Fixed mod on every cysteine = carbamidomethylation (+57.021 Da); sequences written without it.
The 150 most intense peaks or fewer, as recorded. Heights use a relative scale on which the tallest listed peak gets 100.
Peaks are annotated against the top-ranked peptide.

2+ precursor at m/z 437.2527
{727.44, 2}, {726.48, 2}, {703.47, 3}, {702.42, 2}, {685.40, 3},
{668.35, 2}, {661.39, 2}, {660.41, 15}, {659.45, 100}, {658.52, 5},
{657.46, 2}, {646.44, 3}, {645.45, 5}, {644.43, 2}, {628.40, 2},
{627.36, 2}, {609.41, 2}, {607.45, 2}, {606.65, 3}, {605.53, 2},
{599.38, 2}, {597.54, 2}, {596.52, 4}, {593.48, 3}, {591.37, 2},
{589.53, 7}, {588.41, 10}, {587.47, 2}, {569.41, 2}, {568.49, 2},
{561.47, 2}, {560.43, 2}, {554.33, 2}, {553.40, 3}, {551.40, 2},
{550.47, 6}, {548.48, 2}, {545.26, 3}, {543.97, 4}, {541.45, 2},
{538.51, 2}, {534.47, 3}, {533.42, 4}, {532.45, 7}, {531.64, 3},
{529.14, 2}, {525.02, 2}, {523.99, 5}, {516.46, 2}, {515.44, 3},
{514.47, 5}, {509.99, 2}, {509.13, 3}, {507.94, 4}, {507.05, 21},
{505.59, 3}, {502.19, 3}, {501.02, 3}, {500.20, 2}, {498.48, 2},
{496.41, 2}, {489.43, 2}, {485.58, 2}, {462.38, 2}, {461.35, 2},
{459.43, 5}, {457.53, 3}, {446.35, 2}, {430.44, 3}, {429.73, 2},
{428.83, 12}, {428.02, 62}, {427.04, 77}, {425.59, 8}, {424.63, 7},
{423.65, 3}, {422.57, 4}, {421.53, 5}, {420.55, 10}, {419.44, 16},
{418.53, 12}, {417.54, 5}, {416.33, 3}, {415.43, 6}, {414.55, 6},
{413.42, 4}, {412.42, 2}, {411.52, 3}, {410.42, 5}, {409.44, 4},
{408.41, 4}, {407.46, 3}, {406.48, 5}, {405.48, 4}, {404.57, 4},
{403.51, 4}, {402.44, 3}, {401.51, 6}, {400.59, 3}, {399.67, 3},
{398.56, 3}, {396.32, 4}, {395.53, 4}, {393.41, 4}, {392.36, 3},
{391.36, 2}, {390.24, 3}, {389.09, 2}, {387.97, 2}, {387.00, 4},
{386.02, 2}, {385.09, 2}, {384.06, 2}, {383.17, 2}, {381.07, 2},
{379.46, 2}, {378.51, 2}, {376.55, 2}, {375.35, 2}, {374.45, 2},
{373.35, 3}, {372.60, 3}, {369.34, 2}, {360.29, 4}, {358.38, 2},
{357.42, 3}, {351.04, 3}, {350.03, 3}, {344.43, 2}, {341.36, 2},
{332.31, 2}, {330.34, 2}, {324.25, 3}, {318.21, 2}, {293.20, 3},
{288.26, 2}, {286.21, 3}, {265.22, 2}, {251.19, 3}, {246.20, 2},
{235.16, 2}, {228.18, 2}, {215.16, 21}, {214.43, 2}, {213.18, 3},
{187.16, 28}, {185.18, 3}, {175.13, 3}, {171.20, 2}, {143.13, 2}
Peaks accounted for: 246.20 -> y2 +VK, 360.29 -> y3 +N, 588.41 -> y5 +EV, 659.45 -> y6 +A, 215.16 -> b2 +TL, 286.21 -> b3 +A, 727.44 -> b7, 187.16 -> a2, 660.41 -> y6 M+1
Top candidate: TLAEVNVK (highly likely, 90%)
Modified residues: none; Chemical formula: C38H68N10O13; Calculated mass: 872.4967 Da; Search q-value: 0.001; Neutral mass: 872.491 Da; Residues whose order the peaks leave open: T1-L2, E4-V5

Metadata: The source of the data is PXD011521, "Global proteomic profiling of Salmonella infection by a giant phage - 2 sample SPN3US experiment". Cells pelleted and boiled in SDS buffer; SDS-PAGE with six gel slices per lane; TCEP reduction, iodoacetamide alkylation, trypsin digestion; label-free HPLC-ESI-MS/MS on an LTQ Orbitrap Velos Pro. The proteins had been digested by trypsin. Note that the instrument was LTQ Orbitrap Velos. Fragments were measured at unit resolution, so match them within 0.5 m/z.